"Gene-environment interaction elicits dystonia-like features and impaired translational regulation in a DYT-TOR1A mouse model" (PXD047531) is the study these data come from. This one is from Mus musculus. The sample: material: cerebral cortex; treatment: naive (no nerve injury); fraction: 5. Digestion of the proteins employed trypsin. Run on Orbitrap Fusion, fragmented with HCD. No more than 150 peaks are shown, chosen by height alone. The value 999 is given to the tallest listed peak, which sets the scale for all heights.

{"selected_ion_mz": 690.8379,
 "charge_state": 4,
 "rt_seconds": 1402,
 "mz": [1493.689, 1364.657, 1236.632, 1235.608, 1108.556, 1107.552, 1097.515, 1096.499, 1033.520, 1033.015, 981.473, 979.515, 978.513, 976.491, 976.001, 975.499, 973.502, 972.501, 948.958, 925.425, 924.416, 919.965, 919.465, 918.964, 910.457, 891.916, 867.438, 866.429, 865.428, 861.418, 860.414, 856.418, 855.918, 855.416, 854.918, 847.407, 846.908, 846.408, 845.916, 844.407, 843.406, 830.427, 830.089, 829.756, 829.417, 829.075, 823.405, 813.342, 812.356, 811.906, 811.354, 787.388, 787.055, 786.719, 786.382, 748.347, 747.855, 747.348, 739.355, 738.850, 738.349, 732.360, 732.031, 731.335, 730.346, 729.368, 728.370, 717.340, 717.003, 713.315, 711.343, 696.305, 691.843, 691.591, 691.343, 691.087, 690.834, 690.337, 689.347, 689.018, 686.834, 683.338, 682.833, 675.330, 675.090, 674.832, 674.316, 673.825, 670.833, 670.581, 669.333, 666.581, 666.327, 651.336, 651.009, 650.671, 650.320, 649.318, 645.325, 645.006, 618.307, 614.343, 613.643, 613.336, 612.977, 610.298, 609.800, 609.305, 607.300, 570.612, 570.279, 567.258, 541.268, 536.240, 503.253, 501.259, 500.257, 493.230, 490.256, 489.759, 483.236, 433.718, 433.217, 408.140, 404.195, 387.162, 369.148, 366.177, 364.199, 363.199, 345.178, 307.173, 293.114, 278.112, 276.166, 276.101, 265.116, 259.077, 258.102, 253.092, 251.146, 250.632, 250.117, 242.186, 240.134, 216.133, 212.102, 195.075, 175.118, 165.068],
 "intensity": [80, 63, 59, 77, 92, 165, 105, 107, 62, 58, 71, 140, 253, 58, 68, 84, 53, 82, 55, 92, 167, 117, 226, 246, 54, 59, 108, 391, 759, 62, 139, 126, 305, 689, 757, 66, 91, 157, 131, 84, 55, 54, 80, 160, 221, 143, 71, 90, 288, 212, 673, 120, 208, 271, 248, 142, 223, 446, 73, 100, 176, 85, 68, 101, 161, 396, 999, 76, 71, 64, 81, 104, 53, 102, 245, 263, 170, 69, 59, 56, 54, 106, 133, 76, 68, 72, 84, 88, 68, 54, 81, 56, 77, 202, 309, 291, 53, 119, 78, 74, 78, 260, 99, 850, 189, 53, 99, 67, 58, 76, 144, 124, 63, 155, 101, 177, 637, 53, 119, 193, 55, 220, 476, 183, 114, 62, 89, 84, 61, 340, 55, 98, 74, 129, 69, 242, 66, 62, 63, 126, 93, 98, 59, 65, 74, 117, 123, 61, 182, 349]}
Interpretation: M[+15.9949]QKYEDIKSKEEQELHDIHSTR [99%]
Calculated mass: 2759.3185 Da; Precursor error: +1.5 ppm; Matched intensity: 75%; Neutral mass: 2759.322 Da; Residues the ladder does not order: M1-Q2
Fragment annotation:
175.118	y1
212.102	b2-CH4SO
216.133	KS internal
242.186	IK internal
250.632	y4^2+
253.092	HD internal
259.077	b2-NH3
265.116	YE-CO internal
276.101	b2
276.166	y2
293.114	YE internal
307.173	y5^2+
345.178	SKE internal
363.199	y3
364.199	y3 13C
366.177	LHD internal
387.162	b3-NH3
404.195	b3
408.140	YED internal
433.217	y7^2+
433.718	y7^2+ 13C
483.236	y4-NH3
489.759	y8^2+
490.256	y8^2+ 13C
500.257	y4
501.259	y4 13C
541.268	y13^3+
567.258	b4
570.279	b9^2+
609.305	y10-H2O^2+
609.800	y10-NH3^2+
610.298	y10-NH3^2+ 13C
612.977	y15^3+
613.336	y5
614.343	y5 13C
618.307	y10^2+
650.671	y16^3+
651.009	y16^3+ 13C
673.825	y11-H2O^2+
674.316	y11-NH3^2+
674.832	precursor-CH4SO^4+
682.833	y11^2+
683.338	y11^2+ 13C
689.018	y17^3+
689.347	y17^3+ 13C
690.834	precursor^4+
691.087	precursor^4+ 13C
691.343	precursor^4+ 13C2
691.591	precursor^4+ 13C3
696.305	b5
711.343	y6-NH3
728.370	y6
729.368	y6 13C
732.031	y18^3+
732.360	y18^3+ 13C
738.349	y12-H2O^2+
738.850	y12-H2O^2+ 13C
739.355	y12-H2O^2+ 13C2
747.348	y12^2+
747.855	y12^2+ 13C
786.382	y19^3+
786.719	y19^3+ 13C
787.055	y19^3+ 13C2
787.388	y19^3+ 13C3
845.916	y14-H2O^2+
846.408	y14-NH3^2+
846.908	y14-NH3^2+ 13C
847.407	y14-NH3^2+ 13C2
854.918	y14^2+
855.416	y14^2+ 13C
855.918	y14^2+ 13C2
856.418	y14^2+ 13C3
860.414	b7-CH4SO
861.418	b7-CH4SO 13C
865.428	y7
866.429	y7 13C
867.438	y7 13C2
891.916	b14^2+
910.457	y15-NH3^2+
918.964	y15^2+
919.465	y15^2+ 13C
919.965	y15^2+ 13C2
924.416	b7
925.425	b7 13C
975.499	y16^2+
976.001	y16^2+ 13C
978.513	y8
979.515	y8 13C
1033.015	y17^2+
1033.520	y17^2+ 13C
1107.552	y9
1108.556	y9 13C
1235.608	y10
1364.657	y11
1493.689	y12